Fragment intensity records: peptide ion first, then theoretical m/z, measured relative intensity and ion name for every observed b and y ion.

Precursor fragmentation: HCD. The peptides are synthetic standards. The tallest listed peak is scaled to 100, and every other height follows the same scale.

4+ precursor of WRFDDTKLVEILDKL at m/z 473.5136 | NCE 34
1. 132.102 (12) y1+
2. 244.658 (11) y4++
3. 260.197 (76) y2+
4. 343.188 (12) b2+
5. 375.224 (100) y3+
6. 475.230 (11) b7++
7. 488.308 (98) y4+
8. 490.256 (4) b3+
9. 531.772 (41) b8++
10. 581.306 (36) b9++
11. 601.392 (20) y5+
12. 605.283 (10) b4+
13. 645.828 (20) b10++
14. 720.310 (44) b5+
15. 730.435 (5) y6+
16. 821.358 (44) b6+
17. 829.503 (4) y7+
18. 949.453 (25) b7+
19. 1062.537 (8) b8+

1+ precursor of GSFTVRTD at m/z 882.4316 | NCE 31
1. 292.129 (11) b3+
2. 391.194 (20) y3+
3. 393.177 (46) b4+
4. 490.262 (17) y4+
5. 492.245 (16) b5+
6. 648.346 (100) b6+
7. 749.394 (75) b7+

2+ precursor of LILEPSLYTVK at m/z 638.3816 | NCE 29
1. 147.113 (2) y1+
2. 227.175 (58) b2+
3. 340.259 (14) b3+
4. 347.229 (6) y3+
5. 404.234 (23) y7++
6. 469.302 (7) b4+
7. 510.292 (5) y4+
8. 623.376 (2) y5+
9. 710.408 (4) y6+
10. 807.461 (100) y7+
11. 936.504 (29) y8+
12. 1049.588 (82) y9+
13. 1162.672 (3) y10+

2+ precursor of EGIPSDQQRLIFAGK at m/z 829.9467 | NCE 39
1. 147.113 (48) y1+
2. 187.071 (76) b2+
3. 204.134 (98) y2+
4. 275.171 (64) y3+
5. 300.155 (5) b3+
6. 422.240 (41) y4+
7. 530.817 (5) y9++
8. 535.324 (9) y5+
9. 588.330 (5) y10++
10. 599.267 (3) b6+
11. 631.846 (7) y11++
12. 680.373 (26) y12++
13. 728.383 (6) b13++
14. 1011.485 (12) b9+
15. 1060.626 (41) y9+
16. 1124.569 (6) b10+
17. 1175.653 (18) y10+
18. 1237.654 (4) b11+
19. 1262.685 (37) y11+
20. 1359.738 (100) y12+

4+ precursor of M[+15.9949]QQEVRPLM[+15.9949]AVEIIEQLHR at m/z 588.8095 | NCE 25
1. 175.119 (14) y1+
2. 276.101 (36) b2+
3. 312.178 (21) y2+
4. 341.685 (14) y5++
5. 398.227 (21) y6++
6. 404.160 (14) b3+
7. 425.262 (29) y3+
8. 454.769 (7) y7++
9. 519.291 (7) y8++
10. 533.202 (14) b4+
11. 553.320 (36) y4+
12. 574.322 (36) y14+++
13. 604.343 (7) y10++
14. 607.345 (36) y15+++
15. 608.794 (36) b10++
16. 650.359 (64) y16+++
17. 658.328 (21) b11++
18. 682.363 (86) y5+
19. 693.046 (100) y17+++
20. 722.850 (100) b12++
21. 735.732 (14) y18+++
22. 779.392 (29) b13++
23. 782.929 (7) y13++
24. 795.447 (29) y6+
25. 908.531 (7) y7+
26. 1037.574 (14) y8+